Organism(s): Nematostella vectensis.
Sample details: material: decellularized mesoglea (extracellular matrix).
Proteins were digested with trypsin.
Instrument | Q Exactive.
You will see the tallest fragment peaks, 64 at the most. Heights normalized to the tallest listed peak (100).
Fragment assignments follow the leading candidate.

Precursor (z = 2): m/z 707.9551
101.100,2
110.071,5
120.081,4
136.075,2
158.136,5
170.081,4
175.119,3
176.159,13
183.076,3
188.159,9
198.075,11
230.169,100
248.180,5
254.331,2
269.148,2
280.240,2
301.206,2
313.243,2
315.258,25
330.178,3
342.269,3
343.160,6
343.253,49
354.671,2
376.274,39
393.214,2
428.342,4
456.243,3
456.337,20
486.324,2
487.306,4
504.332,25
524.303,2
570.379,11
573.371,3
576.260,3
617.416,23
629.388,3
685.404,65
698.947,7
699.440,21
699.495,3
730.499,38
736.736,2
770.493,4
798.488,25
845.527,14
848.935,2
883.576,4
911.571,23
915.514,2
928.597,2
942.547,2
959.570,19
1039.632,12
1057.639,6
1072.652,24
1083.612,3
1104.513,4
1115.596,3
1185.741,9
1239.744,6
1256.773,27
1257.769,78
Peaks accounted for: 376.274 [y(1) +K(tmt)], 504.332 [y(2) +Q], 617.416 [y(3) +L], 730.499 [y(4) +L], 845.527 [y(5) +D], 959.570 [y(6) +N], 1072.652 [y(7) +L], 343.253 [b(1) +(tmt)-L], 456.337 [b(2) +L], 570.379 [b(3) +N], 685.404 [b(4) +D], 798.488 [b(5) +L], 911.571 [b(6) +L], 1039.632 [b(7) +Q], 486.324 [y(2)-H2O], 487.306 [y(2)-NH3], 942.547 [y(6)-NH3], 315.258 [a(1)], 428.342 [a(2)], 770.493 [a(5)], 883.576 [a(6)], 698.947 [parent-H2O²⁺], 699.440 [parent-NH3²⁺], 343.160 [internal LND], 456.243 [internal LNDL], 230.169 [tag ion]
Peptide candidates:
- (tmt)-LLNDLLQK(tmt), probability 0.99
PTMs: a TMT 6/10/11-plex tag on the N-terminus and a TMT 6/10/11-plex tag on K8; Elemental formula: C59[13C]8H117N13[15N]2O17; Calculated mass: 1413.8961 Da; Mass error: -0.3 ppm; Bond coverage: 7 of 7; Residues the ladder does not order: none